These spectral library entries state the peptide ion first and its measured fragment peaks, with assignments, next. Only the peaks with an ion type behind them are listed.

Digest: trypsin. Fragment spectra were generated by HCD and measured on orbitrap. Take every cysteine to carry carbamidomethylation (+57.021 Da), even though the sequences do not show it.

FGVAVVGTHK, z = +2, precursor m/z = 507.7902
(120.081,100) <imm(F)>
(129.102,78) <y1-H2O>
(130.086,20) <y1-NH3>
(147.113,54) <y1>
(205.097,55) <b2>
(304.166,37) <b3>
(541.311,44) <y5>
(640.378,39) <y6>
(711.414,81) <y7>
Probability: 99%

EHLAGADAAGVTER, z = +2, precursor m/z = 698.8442
(175.119,15) <y1>
(244.093,12) <int. GAD>
(249.098,58) <b2-H2O>
(267.109,100) <b2>
(362.183,23) <b3-H2O>
(380.192,51) <b3>
(451.234,9) <b4>
(634.319,14) <y13++>
(690.326,22) <precursor-NH3++>
(703.366,20) <y7>
(818.395,18) <y8>
(946.458,55) <y10>
(1017.496,86) <y11>
(1130.581,54) <y12>
Probability: 99%

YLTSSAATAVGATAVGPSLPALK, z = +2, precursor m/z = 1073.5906
(129.102,17) <y1-H2O>
(136.076,34) <imm(Y)>
(147.112,10) <y1>
(169.097,9) <int. PA>
(249.159,12) <a2>
(260.197,12) <y2>
(277.154,15) <b2>
(282.180,11) <int. LPA>
(428.285,100) <y4>
(725.448,41) <y7>
(782.471,77) <y8>
(881.539,17) <y9>
(1053.621,16) <y11>
(1181.681,66) <y13>
(1280.740,16) <y14>
(1351.785,27) <y15>
Probability: 99%

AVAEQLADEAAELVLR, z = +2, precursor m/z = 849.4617
(143.118,25) <a2>
(171.113,26) <b2>
(175.118,13) <y1>
(201.087,18) <int. AE>
(242.150,28) <b3>
(258.110,7) <int. EQ>
(288.203,9) <y2>
(329.145,27) <int. AEQ>
(353.183,8) <b4-H2O>
(371.190,16) <b4>
(387.272,8) <y3>
(442.230,9) <int. AEQL>
(499.251,10) <b5>
(500.354,13) <y4>
(612.336,15) <b6>
(629.403,10) <y5>
(700.433,19) <y6>
(771.470,29) <y7>
(900.516,26) <y8>
(1015.539,60) <y9>
(1086.578,100) <y10>
(1199.662,54) <y11>
(1309.712,8) <y12-H2O>
(1310.693,11) <y12-NH3>
(1327.715,25) <y12>
(1456.744,7) <y13>
(1527.794,8) <y14>
(1528.803,9) <y14 M+1>
Probability: 99%

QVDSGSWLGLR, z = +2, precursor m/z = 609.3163
(101.071,12) <a1>
(159.092,33) <imm(W)>
(175.119,42) <y1>
(200.139,86) <a2>
(210.124,14) <b2-H2O>
(211.108,13) <b2-NH3>
(326.135,23) <b3-NH3>
(345.226,45) <y3>
(458.308,35) <y4>
(600.314,42) <precursor-H2O++>
(644.379,22) <y5>
(731.420,12) <y6>
(788.429,35) <y7>
(875.472,43) <y8>
(990.496,100) <y9>
Probability: 99%